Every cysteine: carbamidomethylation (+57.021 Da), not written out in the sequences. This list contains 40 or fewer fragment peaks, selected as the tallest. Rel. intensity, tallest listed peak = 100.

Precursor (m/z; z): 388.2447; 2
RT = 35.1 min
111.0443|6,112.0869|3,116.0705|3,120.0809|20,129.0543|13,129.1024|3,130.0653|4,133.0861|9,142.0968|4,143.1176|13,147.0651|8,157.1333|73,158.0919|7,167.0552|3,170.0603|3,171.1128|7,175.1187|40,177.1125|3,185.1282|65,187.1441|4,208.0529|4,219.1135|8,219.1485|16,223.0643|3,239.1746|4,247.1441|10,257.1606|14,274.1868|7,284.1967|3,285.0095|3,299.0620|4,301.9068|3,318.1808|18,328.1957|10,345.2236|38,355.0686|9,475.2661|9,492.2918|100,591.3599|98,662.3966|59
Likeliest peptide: LAVFAVR
Conf.: 0.99
Modified residues: none
Molecular formula: C37H62N10O8
Error: -0.5 ppm
Intensity explained: 87%
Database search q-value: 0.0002
Precursor neutral mass: 774.475 Da
Order taken from the database: none
Ions assigned: 175.1187 -> y1 | 274.1868 -> y2 | 345.2236 -> y3 | 492.2918 -> y4 | 591.3599 -> y5 | 662.3966 -> y6 | 185.1282 -> b2 | 284.1967 -> b3 | 158.0919 -> y1-NH3 | 257.1606 -> y2-NH3 | 328.1957 -> y3-NH3 | 475.2661 -> y4-NH3 | 157.1333 -> a2 | 143.1176 -> AV-CO internal | 171.1128 -> AV internal | 219.1135 -> FA internal | 219.1485 -> VF-CO internal | 247.1441 -> VF internal | 318.1808 -> AVF internal | 112.0869 -> immonium R-NH3 | 120.0809 -> immonium F

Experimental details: The digesting enzyme was trypsin. Note that the data were acquired on Q Exactive with HCD fragmentation.